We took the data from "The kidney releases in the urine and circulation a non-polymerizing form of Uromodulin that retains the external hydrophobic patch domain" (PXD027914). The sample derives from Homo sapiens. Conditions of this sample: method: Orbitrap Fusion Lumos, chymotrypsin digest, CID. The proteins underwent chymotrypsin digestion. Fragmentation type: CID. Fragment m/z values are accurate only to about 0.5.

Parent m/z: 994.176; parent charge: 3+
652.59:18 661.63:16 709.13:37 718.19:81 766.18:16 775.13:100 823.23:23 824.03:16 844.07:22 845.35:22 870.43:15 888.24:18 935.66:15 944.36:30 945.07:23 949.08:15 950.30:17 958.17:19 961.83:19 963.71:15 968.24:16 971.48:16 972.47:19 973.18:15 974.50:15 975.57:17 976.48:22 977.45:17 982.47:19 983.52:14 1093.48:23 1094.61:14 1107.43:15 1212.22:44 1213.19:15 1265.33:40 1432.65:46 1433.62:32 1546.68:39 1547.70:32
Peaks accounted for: 1093.48 is y10, 1432.65 is y13, 1546.68 is y14, 661.63 is b12^2+, 718.19 is b13^2+, 775.13 is b14^2+, 888.24 is b16^2+, 944.36 is b17^2+, 709.13 is b13-H2O^2+, 766.18 is b14-H2O^2+, 935.66 is b17-H2O^2+, 1107.43 is b20^2+ or b10, 1094.61 is y10 13C, 1433.62 is y13 13C, 1547.70 is y14 13C
Leading candidate: SRLPIPESQVITINPELPVEEAAEDYA [90%]
Molecular formula: C132H210N32O46 | Bonds covered: 5 of 26 | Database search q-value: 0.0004 | Protein's organism: Homo sapiens | Termini: one end was not made by the enzyme